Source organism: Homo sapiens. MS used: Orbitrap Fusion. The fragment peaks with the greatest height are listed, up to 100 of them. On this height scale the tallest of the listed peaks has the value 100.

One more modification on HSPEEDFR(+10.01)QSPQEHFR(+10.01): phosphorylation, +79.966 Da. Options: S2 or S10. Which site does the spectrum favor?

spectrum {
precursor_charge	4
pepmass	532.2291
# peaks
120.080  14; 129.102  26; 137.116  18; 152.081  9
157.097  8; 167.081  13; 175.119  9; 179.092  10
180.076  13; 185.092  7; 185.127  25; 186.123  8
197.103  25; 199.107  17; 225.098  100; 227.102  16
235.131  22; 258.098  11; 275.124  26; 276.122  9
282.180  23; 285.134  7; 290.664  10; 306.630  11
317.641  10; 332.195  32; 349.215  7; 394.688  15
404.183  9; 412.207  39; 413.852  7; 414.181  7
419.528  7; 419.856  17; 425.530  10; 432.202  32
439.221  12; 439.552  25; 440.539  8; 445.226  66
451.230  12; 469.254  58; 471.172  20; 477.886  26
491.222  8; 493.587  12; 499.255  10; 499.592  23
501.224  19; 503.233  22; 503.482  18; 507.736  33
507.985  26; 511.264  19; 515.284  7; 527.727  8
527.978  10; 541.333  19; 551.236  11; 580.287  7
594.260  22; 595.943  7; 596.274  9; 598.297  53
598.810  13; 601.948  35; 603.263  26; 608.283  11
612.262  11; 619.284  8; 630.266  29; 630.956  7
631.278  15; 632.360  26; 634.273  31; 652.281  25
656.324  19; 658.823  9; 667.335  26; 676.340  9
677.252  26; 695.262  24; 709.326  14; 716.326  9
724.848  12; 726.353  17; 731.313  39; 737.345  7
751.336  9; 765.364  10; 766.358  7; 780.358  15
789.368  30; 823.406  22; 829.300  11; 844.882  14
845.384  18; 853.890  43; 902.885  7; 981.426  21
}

Compatible with b2 at 225.098, y10+++ at 477.886 and b6 at 695.262: S10. Not compatible: S2. The modification is on S10: HSPEEDFR(+10.01)QS(+79.97)PQEHFR(+10.01).

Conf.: almost certain, 99%
Peak annotations: 225.098 is b2, 469.254 is y3, 598.297 is y4, 853.890 is y13-H3PO4++, 412.207 is y6++, 507.736 is precursor-H3PO4++++, 332.195 is y2, 634.273 is y9-NH3++, 789.368 is y12-H3PO4++, 677.252 is b6-H2O, 507.985 is precursor-H3PO4++++ isotope, 667.335 is y10-H3PO4++, 477.886 is y10+++, 603.263 is b10-H3PO4++, 197.103 is a2, 185.127 is y1, 695.262 is b6, 235.131 is y3++, 823.406 is y6, 471.172 is int. PEED, 726.353 is y5, 199.107 is int. PE-CO, 227.102 is int. PE, 120.080 is imm(F), 709.326 is y5-NH3, 167.081 is int. SP-H2O, 724.848 is y11-H3PO4++, 527.978 is precursor-NH3++++, 716.326 is y10++, 157.097 is int. SP-CO, 527.727 is precursor-H2O++++, 414.181 is int. EHF, 285.134 is int. HF, 185.092 is int. SP, 902.885 is y13++, 580.287 is y4-H2O